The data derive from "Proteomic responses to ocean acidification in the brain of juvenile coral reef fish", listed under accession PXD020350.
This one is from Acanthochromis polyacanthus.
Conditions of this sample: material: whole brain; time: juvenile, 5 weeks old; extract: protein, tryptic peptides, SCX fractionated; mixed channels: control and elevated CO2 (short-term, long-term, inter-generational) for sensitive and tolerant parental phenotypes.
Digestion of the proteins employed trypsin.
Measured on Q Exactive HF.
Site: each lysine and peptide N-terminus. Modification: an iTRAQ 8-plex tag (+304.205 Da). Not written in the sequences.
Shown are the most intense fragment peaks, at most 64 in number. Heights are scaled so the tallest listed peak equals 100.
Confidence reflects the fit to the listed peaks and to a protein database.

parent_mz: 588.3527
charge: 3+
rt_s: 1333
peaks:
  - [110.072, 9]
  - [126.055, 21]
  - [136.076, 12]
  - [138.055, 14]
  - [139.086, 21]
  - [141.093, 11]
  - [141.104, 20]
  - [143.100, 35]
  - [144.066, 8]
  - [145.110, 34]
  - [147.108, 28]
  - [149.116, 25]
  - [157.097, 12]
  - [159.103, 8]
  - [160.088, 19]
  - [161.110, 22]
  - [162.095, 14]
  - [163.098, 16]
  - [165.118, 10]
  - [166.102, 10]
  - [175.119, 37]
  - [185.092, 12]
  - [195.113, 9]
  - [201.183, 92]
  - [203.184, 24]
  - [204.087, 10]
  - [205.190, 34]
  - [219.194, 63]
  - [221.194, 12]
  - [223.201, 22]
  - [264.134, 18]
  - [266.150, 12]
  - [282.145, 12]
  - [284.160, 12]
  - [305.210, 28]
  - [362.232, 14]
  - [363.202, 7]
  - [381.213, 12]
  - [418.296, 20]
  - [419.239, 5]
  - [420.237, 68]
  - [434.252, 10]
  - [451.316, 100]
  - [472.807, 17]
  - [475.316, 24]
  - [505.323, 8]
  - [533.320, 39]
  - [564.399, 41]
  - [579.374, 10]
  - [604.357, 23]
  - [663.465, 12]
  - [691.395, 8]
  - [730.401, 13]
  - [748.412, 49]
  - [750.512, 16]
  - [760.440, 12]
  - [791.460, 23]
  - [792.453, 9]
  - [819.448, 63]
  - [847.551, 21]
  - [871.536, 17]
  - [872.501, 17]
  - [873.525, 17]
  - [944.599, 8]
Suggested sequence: DIASGAPPSVIK - 99%
Elemental formula: C65[13C]14H135N19[15N]2O23
Calculated mass: 1762.0450 Da
Backbone bonds with an ion: 10 of 11
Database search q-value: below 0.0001
Source protein: Microtubule-associated protein 1Ab (A0A3Q1EYE7)
Protein's organism: Acanthochromis polyacanthus
Residues whose order the peaks leave open: P8-S9
Annotation: 451.316 y1+; 564.399 y2+; 663.465 y3+; 847.551 y5+; 944.599 y6+; 472.807 y6++; 420.237 b1+; 533.320 b2+; 604.357 b3+; 691.395 b4+; 748.412 b5+; 819.448 b6+; 730.401 b5-H2O+; 505.323 a2+; 264.134 internal PPS-H2O; 266.150 internal APP; 282.145 internal PPS; 284.160 internal PSV; 381.213 internal PPSV; 305.210 whole tag